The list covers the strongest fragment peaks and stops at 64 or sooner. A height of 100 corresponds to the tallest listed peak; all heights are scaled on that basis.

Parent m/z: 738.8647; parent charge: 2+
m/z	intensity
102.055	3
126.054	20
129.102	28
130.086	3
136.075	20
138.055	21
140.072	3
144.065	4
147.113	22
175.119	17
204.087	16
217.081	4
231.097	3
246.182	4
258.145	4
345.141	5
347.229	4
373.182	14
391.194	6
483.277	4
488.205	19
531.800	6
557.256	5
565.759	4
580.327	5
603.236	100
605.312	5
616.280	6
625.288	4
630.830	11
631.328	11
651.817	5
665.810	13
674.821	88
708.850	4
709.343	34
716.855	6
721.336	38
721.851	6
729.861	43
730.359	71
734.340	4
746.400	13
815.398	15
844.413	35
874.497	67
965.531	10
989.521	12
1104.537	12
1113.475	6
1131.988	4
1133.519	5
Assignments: 147.11 y1; 246.18 y2; 347.23 y3; 605.31 y5; 874.50 y7; 989.52 y8; 630.83 y10++; 217.08 b2; 373.18 b3; 488.21 b4; 603.24 b5; 565.76 b9++; 616.28 b10++; 665.81 b11++; 129.10 y1-H2O; 130.09 y1-NH3; 1113.48 b9-NH3; 729.86 prec-H2O++; 730.36 prec-NH3++; 231.10 int(ET); 102.06 immonium E; 631.33 y10++ M+1
Call: SERDDLREETVK
Chance of being right: 99%
Could also be: none in contention
Mods: none
Bonds covered: 8 of 11
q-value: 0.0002
Observed mass: 1475.715 Da

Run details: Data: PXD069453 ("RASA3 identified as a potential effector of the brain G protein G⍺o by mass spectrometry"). The sample comes from Mus musculus. Experimental condition: material: whole brain lysate immunoprecipitate; treatment: anti-Gαo IP, GTPγS; dose: 100 µM nucleotide; extract: gel plug in-gel tryptic digest. enzyme=trypsin. The spectra were recorded on Q Exactive Plus.